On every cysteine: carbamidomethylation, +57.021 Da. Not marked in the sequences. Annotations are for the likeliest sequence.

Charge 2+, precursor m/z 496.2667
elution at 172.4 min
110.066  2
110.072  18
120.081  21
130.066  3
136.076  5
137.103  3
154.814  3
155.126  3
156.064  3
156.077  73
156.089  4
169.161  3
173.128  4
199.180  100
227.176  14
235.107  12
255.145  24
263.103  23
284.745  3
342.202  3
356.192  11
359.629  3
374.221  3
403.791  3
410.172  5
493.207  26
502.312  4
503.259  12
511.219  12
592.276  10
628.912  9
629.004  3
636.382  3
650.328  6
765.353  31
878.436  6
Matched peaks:
156.077	y1
255.145	y2
356.192	y3
503.259	y4
650.328	y5
765.353	y6
878.436	y7
227.176	b2
342.202	b3
199.180	a2
235.107	DF-28 internal
263.103	DF internal
410.172	DFF internal
511.219	DFFT internal
110.072	immonium H
120.081	immonium F
Proposed peptides: {"IIDFFTVH": "99%"}
PTMs: none; Elemental formula: C49H70N10O12; Monoisotopic mass: 990.5175 Da; Precursor error: +1.4 ppm; Intensity explained: 79%; From protein: Lethal(2) giant larvae protein homolog 1 (LLGL1, Q15334); Residues: 340-347; Taxon: Homo sapiens; Observed mass: 990.519 Da; Order taken from the database: none

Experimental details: Organism(s): Homo sapiens. Conditions of this sample: material: formalin-fixed paraffin-embedded tumor tissue; clinical group: diffuse large B-cell lymphoma; mixed: patient tumor and super-SILAC cell line standard; extract: tryptic peptides, strong anion exchange fractionation. Ions fragmented via HCD.